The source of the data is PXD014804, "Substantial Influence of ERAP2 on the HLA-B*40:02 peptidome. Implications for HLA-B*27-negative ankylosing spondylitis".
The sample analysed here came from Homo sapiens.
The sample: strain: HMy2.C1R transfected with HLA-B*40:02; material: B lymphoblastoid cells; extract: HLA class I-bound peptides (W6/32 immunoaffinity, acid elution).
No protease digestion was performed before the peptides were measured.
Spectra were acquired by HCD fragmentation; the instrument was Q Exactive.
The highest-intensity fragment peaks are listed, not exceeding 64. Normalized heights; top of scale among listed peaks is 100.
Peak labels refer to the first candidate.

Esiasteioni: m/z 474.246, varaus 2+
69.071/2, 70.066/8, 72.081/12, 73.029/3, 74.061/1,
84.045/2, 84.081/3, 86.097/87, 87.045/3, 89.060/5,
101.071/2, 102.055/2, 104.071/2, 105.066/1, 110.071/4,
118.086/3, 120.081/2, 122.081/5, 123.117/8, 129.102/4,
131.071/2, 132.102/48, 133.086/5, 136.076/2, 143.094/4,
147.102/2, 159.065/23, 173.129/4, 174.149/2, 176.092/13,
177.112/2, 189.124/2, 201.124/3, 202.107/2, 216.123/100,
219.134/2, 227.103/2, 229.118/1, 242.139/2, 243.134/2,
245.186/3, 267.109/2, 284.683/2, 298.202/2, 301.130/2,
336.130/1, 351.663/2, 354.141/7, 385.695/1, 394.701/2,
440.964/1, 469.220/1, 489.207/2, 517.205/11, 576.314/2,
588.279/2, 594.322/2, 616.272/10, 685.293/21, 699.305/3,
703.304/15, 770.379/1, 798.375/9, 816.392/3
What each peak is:
| m/z | ion |
|---|---|
| 132.102 | y1 |
| 245.186 | y2 |
| 354.141 | b3 |
| 517.205 | b4 |
| 616.272 | b5 |
| 703.304 | b6 |
| 816.392 | b7 |
| 336.130 | b3-H2O |
| 685.293 | b6-H2O |
| 798.375 | b7-H2O |
| 489.207 | a4 |
| 588.279 | a5 |
| 173.129 | int. SI-CO |
| 201.124 | int. SI |
| 267.109 | int. EH |
| 301.130 | int. HY |
| 72.081 | V immonium |
| 84.045 | E-H2O immonium |
| 86.097 | L/I immonium |
| 102.055 | E immonium |
| 110.071 | H immonium |
| 136.076 | Y immonium |
Call: SEHYVSIL (0.98)
Modified residues: none; Formula: C43H66N10O14; Calculated mass: 946.4760 Da; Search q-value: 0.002; Protein match: 26S proteasome regulatory subunit 4 (PSMC1, P62191); Taxon: Homo sapiens; Precursor neutral mass: 946.477 Da; Residues whose order the peaks leave open: S1-H3